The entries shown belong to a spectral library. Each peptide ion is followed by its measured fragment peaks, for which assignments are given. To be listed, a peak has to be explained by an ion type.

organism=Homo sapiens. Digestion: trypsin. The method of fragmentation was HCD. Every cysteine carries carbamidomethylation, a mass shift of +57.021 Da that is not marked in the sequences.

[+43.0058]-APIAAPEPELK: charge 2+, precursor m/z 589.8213
129.102 (46) "y1-H2O"
130.086 (8) "y1-NH3"
147.112 (15) "y1"
212.103 (30) "b2"
260.196 (20) "y2"
282.180 (45) "int(PIA)"
297.192 (11) "a3"
325.186 (20) "b3"
340.186 (15) "int(PEL)"
353.217 (30) "int(PIAA)"
396.220 (15) "b4"
453.197 (9) "int(PEPE)"
486.291 (86) "y4"
532.801 (10) "y10^2"
566.281 (11) "int(PEPEL)"
712.386 (100) "y6"
783.422 (47) "y7"
854.460 (96) "y8"
967.544 (20) "y9"
Estimated confidence: very strong

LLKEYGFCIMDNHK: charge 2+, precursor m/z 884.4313
110.071 (13) "H immonium"
120.081 (5) "F immonium"
129.102 (100) "y1-H2O"
136.075 (4) "Y immonium"
147.112 (10) "y1"
199.180 (22) "a2"
227.174 (8) "b2"
240.133 (7) "int(KE-H2O)"
242.186 (9) "int(LK)"
252.108 (4) "int(NH)"
258.144 (4) "int(KE)"
266.160 (3) "y2-H2O"
284.171 (10) "y2"
355.270 (7) "b3"
381.187 (3) "y3-NH3"
398.214 (15) "y3"
421.207 (5) "int(KEY)"
466.301 (8) "b4-H2O"
484.312 (32) "b4"
513.241 (8) "y4"
619.379 (3) "a5"
644.281 (9) "y5"
647.375 (10) "b5"
704.393 (3) "b6"
707.299 (3) "y11^2"
757.359 (5) "y6"
762.837 (7) "y12-NH3^2"
771.343 (25) "y12^2"
827.885 (5) "y13^2"
875.429 (6) "precursor-H2O^2"
875.919 (9) "precursor-NH3^2"
917.396 (9) "y7"
1064.458 (7) "y8"
1121.485 (21) "y9"
1267.508 (4) "y10-NH3"
1284.545 (21) "y10"
1370.635 (4) "b11"
1395.572 (4) "y11-H2O"
1396.580 (5) "y11-H2O M+1"
1413.588 (18) "y11"
1541.674 (3) "y12"
Estimated confidence: very strong